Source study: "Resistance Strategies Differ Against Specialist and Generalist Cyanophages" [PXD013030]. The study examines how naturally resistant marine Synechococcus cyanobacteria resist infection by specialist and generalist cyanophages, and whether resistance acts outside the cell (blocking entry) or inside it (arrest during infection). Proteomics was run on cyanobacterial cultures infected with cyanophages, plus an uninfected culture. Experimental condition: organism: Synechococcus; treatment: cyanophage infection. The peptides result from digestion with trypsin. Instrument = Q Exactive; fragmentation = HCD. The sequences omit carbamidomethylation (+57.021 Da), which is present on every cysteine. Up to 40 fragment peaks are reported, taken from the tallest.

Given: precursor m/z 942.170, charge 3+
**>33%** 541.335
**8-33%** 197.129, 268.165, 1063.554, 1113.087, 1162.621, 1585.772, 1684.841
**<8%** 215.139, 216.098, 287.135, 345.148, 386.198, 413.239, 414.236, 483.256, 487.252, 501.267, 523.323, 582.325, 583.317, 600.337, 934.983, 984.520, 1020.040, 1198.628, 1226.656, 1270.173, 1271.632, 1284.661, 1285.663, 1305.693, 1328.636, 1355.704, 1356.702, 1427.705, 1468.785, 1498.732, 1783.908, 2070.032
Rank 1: LTASQVVSAVGEVLAERDTEIDPPLSK (0.90)
Mods: none
Monoisotopic mass: 2823.4866 Da
Share of listed intensity explained: 73%
Precursor neutral mass: 2823.488 Da
Stretches of unproven order: L1-T2, G11-D22, P23-K27
Peak annotations:
541.335 → y5
934.983 → y17^2
984.520 → y18^2
1020.040 → y19^2
1063.554 → y20^2
1113.087 → y21^2
1162.621 → y22^2
1226.656 → y23^2
1270.173 → y24^2
1305.693 → y25^2
215.139 → b2
501.267 → b5
600.337 → b6
523.323 → y5-18
197.129 → b2-18
268.165 → b3-18
483.256 → b5-18
582.325 → b6-18
216.098 → internal-SQ
287.135 → internal-ASQ
413.239 → internal-EVLA
414.236 → internal-SQVV